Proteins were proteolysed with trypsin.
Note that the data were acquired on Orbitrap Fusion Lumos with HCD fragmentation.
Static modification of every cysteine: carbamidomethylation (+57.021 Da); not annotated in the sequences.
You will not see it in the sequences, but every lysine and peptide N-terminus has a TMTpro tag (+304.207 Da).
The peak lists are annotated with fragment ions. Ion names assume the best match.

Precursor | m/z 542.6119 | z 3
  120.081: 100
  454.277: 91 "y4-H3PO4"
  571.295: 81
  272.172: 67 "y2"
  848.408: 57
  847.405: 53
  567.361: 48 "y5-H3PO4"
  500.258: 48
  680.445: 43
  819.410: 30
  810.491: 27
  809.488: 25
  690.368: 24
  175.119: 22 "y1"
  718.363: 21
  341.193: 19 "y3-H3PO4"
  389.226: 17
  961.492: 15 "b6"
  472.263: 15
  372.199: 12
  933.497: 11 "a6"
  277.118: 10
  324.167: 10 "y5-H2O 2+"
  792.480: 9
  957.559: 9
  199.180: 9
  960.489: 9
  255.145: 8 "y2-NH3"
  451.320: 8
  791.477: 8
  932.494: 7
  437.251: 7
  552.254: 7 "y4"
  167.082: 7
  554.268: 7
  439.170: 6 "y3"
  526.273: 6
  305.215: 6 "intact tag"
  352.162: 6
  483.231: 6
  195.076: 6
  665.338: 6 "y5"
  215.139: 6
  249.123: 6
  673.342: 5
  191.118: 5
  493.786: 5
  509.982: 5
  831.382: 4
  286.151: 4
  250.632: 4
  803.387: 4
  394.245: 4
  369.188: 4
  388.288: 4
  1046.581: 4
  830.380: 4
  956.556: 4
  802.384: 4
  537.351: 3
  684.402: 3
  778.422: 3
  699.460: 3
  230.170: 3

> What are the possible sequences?
ANEVQDLLS(ph)PR
Confidence: very strong, 99%

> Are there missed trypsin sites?
No missed sites.